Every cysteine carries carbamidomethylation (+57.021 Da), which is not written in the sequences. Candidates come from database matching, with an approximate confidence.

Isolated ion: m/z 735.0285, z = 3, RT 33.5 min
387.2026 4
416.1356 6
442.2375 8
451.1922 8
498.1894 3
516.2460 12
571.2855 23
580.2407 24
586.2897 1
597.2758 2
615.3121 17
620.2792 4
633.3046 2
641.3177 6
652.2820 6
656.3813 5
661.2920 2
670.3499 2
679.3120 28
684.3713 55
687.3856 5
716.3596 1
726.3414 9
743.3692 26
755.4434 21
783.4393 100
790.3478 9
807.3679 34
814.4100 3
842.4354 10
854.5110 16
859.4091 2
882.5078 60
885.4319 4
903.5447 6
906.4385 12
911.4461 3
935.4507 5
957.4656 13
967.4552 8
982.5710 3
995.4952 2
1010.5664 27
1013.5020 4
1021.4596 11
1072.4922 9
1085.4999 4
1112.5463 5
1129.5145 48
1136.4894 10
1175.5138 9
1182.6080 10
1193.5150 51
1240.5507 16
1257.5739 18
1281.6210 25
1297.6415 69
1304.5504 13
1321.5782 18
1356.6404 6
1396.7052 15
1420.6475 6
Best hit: GRLDEIVVQGDDVQVEEM[Oxidation]R, 0.99
Modifications: oxidation on M18
Molecular formula: C90H151N27O35S
Bonds covered: 13 of 18
Neutral mass: 2202.064 Da
Order taken from the database: G1-D4, E17-R19
Ion assignments: 451.1922: y3, 580.2407: y4, 679.3120: y5, 807.3679: y6, 906.4385: y7, 1021.4596: y8, 1136.4894: y9, 1193.5150: y10, 1321.5782: y11, 661.2920: y11++, 1420.6475: y12, 442.2375: b4, 571.2855: b5, 684.3713: b6, 783.4393: b7, 882.5078: b8, 1010.5664: b9, 1182.6080: b11, 1297.6415: b12, 1396.7052: b13, 387.2026: y3-CH4SO, 516.2460: y4-CH4SO, 615.3121: y5-CH4SO, 743.3692: y6-CH4SO, 790.3478: y6-NH3, 842.4354: y7-CH4SO, 957.4656: y8-CH4SO, 1072.4922: y9-CH4SO, 1129.5145: y10-CH4SO, 1175.5138: y10-H2O, 1257.5739: y11-CH4SO, 1304.5504: y11-NH3, 652.2820: y11-H2O++, 1356.6404: y12-CH4SO, 755.4434: a7, 854.5110: a8, 982.5710: a9

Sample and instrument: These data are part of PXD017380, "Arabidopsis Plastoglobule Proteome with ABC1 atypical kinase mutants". Source organism: Arabidopsis thaliana. Conditions of this sample: strain: Col-0; time: 2.5 weeks growth; medium: soil, 16 hour photoperiod. Proteolysis: trypsin. The spectra were recorded on Q Exactive.